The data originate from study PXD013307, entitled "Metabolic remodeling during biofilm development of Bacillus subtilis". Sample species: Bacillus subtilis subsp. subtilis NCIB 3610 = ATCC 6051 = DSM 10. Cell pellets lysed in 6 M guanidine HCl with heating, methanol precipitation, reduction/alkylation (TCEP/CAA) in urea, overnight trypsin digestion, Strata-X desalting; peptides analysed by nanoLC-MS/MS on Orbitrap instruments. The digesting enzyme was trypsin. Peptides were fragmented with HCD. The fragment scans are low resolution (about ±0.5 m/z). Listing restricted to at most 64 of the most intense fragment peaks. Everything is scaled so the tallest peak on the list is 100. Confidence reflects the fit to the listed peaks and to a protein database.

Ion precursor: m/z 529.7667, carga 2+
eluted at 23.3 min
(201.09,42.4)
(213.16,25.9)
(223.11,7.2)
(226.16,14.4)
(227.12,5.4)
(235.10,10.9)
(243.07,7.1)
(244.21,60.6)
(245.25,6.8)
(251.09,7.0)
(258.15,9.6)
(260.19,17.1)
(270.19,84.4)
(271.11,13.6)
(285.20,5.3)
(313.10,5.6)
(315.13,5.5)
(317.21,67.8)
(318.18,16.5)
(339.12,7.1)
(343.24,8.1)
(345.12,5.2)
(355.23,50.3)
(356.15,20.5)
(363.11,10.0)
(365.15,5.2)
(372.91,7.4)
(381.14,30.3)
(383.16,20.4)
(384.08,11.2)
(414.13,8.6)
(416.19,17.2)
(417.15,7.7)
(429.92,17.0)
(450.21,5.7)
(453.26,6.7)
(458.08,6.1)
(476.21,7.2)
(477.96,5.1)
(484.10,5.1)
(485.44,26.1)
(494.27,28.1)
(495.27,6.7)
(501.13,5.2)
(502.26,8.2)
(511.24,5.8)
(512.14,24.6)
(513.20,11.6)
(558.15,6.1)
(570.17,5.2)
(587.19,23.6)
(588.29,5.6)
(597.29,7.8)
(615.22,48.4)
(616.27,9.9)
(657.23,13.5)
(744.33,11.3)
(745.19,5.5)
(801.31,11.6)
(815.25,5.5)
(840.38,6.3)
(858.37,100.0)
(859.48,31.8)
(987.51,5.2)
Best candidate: AEGGSYLHPK
Assignment confidence: confident
Next best: n/a
Mods: none
Calculated monoisotopic mass: 1057.5193 Da
Precursor mass error: -0.4 ppm
Explained intensity: 39%
Cleavages seen: 8 of 9
From protein: Transcriptional regulatory protein DegU (degU, P13800)
Location: 121-130
Neutral mass: 1057.519 Da
Stretches of unproven order: P9-K10
Fragment ions: b(2) = 201.09, y(2)-H2O = 226.16, y(2) = 244.21, b(3) = 258.15, b(4) = 315.13, y(3)-H2O = 363.11, y(3) = 381.14, y(8)^2 = 429.92, y(4)-H2O = 476.21, y(4) = 494.27, y(4) isotope = 495.27, y(5) = 657.23, y(6) = 744.33, y(6) isotope = 745.19, y(7) = 801.31, b(8) = 815.25, y(8)-H2O = 840.38, y(8) = 858.37, y(8) isotope = 859.48, y(9) = 987.51